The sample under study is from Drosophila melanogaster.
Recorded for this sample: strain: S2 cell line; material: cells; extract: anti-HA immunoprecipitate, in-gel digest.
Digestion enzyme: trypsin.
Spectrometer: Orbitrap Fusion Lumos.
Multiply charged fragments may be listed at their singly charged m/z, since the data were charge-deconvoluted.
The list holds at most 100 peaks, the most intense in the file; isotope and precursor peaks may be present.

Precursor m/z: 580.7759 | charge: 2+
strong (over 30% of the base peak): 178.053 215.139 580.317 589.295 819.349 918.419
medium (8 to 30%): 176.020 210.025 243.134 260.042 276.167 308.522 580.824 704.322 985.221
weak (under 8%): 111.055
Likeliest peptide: ELVDDPTDTR
Confidence in the match: 99%
Not ruled out: none in contention
PTMs: none
Molecular formula: C47H77N13O21
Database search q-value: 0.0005
Measured neutral mass: 1159.537 Da
Peak assignments: 276.167 = y2, 589.295 = y5, 704.322 = y6, 819.349 = y7, 918.419 = y8, 243.134 = b2, 215.139 = a2